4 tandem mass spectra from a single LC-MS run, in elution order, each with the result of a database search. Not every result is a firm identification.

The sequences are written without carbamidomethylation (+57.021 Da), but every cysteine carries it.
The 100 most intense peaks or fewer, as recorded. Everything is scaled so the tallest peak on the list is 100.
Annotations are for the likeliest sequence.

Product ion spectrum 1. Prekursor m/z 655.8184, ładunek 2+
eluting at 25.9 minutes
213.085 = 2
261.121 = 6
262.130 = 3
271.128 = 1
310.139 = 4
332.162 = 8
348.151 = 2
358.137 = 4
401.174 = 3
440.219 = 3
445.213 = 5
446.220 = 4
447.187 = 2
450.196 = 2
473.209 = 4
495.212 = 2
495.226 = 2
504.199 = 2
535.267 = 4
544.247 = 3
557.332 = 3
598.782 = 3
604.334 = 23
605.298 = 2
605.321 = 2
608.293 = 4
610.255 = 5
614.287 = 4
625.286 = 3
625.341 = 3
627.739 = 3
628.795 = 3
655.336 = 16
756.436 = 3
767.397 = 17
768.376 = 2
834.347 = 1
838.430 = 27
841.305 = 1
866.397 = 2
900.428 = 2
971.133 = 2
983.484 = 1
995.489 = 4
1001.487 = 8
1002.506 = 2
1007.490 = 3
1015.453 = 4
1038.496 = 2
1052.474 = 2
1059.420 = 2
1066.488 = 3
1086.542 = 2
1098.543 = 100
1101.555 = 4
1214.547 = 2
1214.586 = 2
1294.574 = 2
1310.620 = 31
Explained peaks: y6 = 604.334, y7 +Y = 767.397, y8 +A = 838.430, y9 +Y = 1001.487, y10 +P = 1098.543, b2 +PD = 213.085, b3 +P = 310.139, b4 +Y = 473.209, b5 +A = 544.247, y9-18 = 983.484, y11-17^2 = 598.782, prec = 1310.620, internal PY = 261.121, internal PYA = 332.162, internal DPYA = 447.187, internal PYAY = 495.226
Best candidate: PDPYAYPASTTK [0.85]
Mods: none
Monoisotopic mass: 1309.6190 Da
Cleavages seen: 5 of 11
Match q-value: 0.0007
Specificity: one end was not made by the enzyme

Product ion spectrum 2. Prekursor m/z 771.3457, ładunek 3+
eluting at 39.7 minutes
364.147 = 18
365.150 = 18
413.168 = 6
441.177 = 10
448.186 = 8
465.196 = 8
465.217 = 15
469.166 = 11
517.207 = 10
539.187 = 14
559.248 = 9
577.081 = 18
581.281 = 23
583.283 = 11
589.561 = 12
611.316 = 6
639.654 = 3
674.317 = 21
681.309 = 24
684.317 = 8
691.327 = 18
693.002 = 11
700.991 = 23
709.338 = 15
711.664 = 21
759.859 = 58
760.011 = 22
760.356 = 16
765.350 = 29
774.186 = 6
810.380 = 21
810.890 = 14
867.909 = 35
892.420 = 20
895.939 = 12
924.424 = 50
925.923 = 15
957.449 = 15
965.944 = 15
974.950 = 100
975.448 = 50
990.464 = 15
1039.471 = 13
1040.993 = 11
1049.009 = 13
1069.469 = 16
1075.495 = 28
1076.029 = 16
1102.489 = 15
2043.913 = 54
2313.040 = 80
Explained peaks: y8^2 = 581.281, y11^2 +AAN = 709.338, y12^2 +T = 759.859, y13^2 +T = 810.380, y15^2 +NN = 924.424, y16^2 +T = 974.950, y17^2 +Q(deam) = 1039.471, b3 +YAQ(deam) = 364.147, b4 +T = 465.196, b18^2 = 1069.469, y16-18^2 = 965.944, prec-18^3 = 765.350, y12^2 iso1 = 760.356, y16^2 iso1 = 975.448
Best candidate: YAQ(deam)TNNTTAANNQYRDYFR [0.90]
Mods: deamidation on Q3
Monoisotopic mass: 2311.0254 Da
Cleavages seen: 8 of 18
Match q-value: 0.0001

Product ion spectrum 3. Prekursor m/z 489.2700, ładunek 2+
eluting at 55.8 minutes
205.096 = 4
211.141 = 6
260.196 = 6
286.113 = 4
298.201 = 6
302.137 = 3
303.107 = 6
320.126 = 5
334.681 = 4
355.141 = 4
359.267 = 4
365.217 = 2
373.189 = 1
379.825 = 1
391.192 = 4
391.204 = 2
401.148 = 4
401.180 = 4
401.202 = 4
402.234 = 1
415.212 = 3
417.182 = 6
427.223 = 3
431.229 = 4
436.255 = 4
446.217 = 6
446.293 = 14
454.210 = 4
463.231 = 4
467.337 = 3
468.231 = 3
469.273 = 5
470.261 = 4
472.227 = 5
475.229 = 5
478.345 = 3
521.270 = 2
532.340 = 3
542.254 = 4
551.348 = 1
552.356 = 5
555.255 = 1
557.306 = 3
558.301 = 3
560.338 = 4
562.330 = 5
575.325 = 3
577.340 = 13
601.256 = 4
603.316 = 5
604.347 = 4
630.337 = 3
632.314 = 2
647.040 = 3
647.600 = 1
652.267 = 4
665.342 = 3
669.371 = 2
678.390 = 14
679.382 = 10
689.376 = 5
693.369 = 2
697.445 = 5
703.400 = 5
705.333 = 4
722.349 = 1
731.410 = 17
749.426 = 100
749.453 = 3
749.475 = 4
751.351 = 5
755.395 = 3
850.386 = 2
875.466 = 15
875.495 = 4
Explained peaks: y2 +LK = 260.196, y3 +V = 359.267, y4 +S = 446.293, y5 +M = 577.340, y6 +T = 678.390, y7 +A = 749.426, b4 = 401.202, y7-18 = 731.410, b6-18 = 601.256, internal TMS = 320.126
Best candidate: DIATMSVLK [0.99]
Mods: none
Monoisotopic mass: 976.5263 Da
Cleavages seen: 6 of 8
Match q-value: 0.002
Specificity: one end was not made by the enzyme

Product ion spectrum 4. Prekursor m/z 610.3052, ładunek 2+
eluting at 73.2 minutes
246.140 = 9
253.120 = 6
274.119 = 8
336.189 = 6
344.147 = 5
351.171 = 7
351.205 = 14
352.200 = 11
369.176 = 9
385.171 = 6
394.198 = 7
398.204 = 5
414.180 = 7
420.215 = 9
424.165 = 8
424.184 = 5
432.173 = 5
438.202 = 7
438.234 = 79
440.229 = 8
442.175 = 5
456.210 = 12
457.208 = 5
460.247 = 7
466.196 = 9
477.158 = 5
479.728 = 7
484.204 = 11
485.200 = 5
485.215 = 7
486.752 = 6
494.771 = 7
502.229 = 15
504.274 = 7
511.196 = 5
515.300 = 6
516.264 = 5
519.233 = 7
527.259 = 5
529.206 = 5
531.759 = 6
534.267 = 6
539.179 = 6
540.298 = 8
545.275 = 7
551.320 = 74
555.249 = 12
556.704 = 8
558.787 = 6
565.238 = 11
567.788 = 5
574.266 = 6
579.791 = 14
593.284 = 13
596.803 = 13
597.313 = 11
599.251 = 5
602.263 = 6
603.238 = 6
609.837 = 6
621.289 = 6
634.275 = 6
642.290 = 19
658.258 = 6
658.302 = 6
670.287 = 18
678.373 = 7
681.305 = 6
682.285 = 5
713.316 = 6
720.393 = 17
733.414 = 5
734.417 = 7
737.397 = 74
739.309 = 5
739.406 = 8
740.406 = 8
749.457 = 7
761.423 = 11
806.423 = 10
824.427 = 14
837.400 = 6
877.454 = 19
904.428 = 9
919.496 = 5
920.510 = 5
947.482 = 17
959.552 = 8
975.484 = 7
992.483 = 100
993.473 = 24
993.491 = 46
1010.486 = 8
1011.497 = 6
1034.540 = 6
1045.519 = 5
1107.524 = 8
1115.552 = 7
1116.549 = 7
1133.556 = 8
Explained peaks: none made
Best candidate: none found

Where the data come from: The sample was sourced from Flavobacterium johnsoniae. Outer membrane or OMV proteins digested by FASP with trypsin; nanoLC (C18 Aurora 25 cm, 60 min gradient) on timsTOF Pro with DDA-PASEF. Sample conditions: medium: CYE medium. Protease for the digest: trypsin. The peptides were measured on timsTOF Pro.